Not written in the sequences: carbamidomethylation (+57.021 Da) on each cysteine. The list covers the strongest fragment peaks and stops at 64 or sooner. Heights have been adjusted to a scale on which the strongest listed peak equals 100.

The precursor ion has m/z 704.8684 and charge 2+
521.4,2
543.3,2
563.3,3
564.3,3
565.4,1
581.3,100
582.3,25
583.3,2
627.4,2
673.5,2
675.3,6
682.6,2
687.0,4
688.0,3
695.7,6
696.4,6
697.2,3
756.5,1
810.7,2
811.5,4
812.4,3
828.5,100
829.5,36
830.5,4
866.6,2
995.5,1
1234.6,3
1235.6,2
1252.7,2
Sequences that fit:
#1 RKEEVADPTAHR	99%
Explained intensity: 84%
Cleavages seen: 3 of 11
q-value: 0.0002
Organism: Homo sapiens
Order taken from the database: K2-E4, V5-D7, P8-R12
Peak identities:
581.3	y5
1252.7	y11
543.3	b4
828.5	b7
563.3	y5-H2O
564.3	y5-NH3
811.5	b7-NH3
565.4	y5-NH3 isotope
582.3	y5 isotope
812.4	b7-NH3 isotope
829.5	b7 isotope

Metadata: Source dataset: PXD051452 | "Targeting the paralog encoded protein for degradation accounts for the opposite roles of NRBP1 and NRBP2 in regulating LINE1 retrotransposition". Sample origin: Homo sapiens. The study asks how the paralogous pseudokinases NRBP1 and NRBP2 regulate LINE1 retrotransposition. Endogenous NRBP1/2 was immunoprecipitated from MCF-7 cells with an antibody recognising both proteins and compared with a normal rabbit IgG control, in three replicates, to define the interactome. CHAPS lysis, anti-NRBP1/2 or IgG immunoprecipitation on Protein G Dynabeads, 4–12% Bis-Tris gel, in-gel trypsin digestion; nanoLC C18 on LTQ Orbitrap XL (TOP5) or Orbitrap Elite (TOP25), data-dependent acquisition. Recorded for this sample: strain: MCF-7; material: cells; extract: immunoprecipitate, in-gel trypsin digest. Digested with trypsin. MS2 resolution: low (0.5 m/z tolerance).